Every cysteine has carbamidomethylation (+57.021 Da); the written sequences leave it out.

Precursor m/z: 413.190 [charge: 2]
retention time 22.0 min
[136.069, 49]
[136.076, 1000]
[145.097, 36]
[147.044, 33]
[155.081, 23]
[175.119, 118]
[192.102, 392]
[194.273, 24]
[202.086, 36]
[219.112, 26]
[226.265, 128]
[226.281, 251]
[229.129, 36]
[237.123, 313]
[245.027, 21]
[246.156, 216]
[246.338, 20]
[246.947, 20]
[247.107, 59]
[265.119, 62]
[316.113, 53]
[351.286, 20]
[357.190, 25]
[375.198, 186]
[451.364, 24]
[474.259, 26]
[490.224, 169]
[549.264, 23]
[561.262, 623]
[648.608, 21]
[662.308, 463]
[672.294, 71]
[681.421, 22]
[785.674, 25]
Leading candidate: YTADEAR
Est. probability: 0.99
Also possible: n/a
PTMs: none
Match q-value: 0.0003
Measured neutral mass: 824.365 Da
Order not shown by the fragments: none
Assigned peaks: 136.076: imm. Y | 175.119: y_1 | 229.129: y_2-NH3 | 237.123: a_2 | 246.156: y_2 | 247.107: b_2-H2O | 265.119: b_2 | 316.113: internal ADE | 357.190: y_3-H2O | 375.198: y_3 | 490.224: y_4 | 561.262: y_5 | 662.308: y_6

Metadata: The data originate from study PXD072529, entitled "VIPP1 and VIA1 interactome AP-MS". Species listed for the study: Synechocystis sp. PCC 6803 and Chlamydomonas reinhardtii. Sample details: extract: co-immunoprecipitation eluate, in-gel trypsin digest. Protease used: trypsin. Fragmentation | HCD.